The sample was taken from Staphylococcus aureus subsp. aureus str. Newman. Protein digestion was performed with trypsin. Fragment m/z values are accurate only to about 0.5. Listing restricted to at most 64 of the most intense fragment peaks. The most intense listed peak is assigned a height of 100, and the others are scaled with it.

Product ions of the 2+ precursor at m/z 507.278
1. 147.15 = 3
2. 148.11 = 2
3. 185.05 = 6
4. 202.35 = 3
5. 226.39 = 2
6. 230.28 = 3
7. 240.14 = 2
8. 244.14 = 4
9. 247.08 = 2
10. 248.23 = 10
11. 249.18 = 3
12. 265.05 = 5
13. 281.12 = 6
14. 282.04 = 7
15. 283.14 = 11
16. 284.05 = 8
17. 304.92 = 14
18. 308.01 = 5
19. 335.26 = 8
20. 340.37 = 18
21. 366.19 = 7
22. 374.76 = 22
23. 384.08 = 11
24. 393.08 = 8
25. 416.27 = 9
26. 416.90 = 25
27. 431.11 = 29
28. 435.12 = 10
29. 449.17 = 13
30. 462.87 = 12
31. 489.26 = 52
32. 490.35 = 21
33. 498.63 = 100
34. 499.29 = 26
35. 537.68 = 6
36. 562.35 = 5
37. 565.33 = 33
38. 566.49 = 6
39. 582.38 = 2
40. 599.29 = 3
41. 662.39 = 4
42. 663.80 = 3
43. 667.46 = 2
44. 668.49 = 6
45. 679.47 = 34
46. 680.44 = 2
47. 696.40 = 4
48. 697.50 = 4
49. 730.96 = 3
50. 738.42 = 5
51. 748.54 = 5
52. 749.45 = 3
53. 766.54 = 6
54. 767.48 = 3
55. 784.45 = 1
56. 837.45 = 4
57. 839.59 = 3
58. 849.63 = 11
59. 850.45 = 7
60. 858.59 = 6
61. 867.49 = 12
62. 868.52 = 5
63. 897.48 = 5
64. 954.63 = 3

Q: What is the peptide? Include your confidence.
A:
#1 RSHALNSTK (confident)

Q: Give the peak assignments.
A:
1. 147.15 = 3 y1
2. 148.11 = 2 ?
3. 185.05 = 6 ?
4. 202.35 = 3 ?
5. 226.39 = 2 ?
6. 230.28 = 3 y2-H2O
7. 240.14 = 2 ?
8. 244.14 = 4 b2
9. 247.08 = 2 ?
10. 248.23 = 10 y2
11. 249.18 = 3 ?
12. 265.05 = 5 ?
13. 281.12 = 6 ?
14. 282.04 = 7 ?
15. 283.14 = 11 b5 2+
16. 284.05 = 8 ?
17. 304.92 = 14 ?
18. 308.01 = 5 ?
19. 335.26 = 8 y3
20. 340.37 = 18 b6 2+
21. 366.19 = 7 ?
22. 374.76 = 22 ?
23. 384.08 = 11 ?
24. 393.08 = 8 ?
25. 416.27 = 9 ?
26. 416.90 = 25 ?
27. 431.11 = 29 ?
28. 435.12 = 10 ?
29. 449.17 = 13 y4
30. 462.87 = 12 ?
31. 489.26 = 52 ?
32. 490.35 = 21 ?
33. 498.63 = 100 parent-H2O 2+
34. 499.29 = 26 ?
35. 537.68 = 6 ?
36. 562.35 = 5 y5
37. 565.33 = 33 b5
38. 566.49 = 6 b5 13C
39. 582.38 = 2 ?
40. 599.29 = 3 ?
41. 662.39 = 4 b6-NH3
42. 663.80 = 3 ?
43. 667.46 = 2 ?
44. 668.49 = 6 ?
45. 679.47 = 34 b6
46. 680.44 = 2 b6 13C
47. 696.40 = 4 ?
48. 697.50 = 4 ?
49. 730.96 = 3 ?
50. 738.42 = 5 a7
51. 748.54 = 5 b7-H2O
52. 749.45 = 3 ?
53. 766.54 = 6 b7
54. 767.48 = 3 b7 13C
55. 784.45 = 1 ?
56. 837.45 = 4 ?
57. 839.59 = 3 ?
58. 849.63 = 11 ?
59. 850.45 = 7 ?
60. 858.59 = 6 ?
61. 867.49 = 12 b8
62. 868.52 = 5 b8 13C
63. 897.48 = 5 ?
64. 954.63 = 3 ?

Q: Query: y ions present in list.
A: y1, y2, y3, y4 and y5.

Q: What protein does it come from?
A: Large ribosomal subunit protein bL28 (rpmB, A6QGC4), residues 18 to 26.

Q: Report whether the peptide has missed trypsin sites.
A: 1 found, after R1.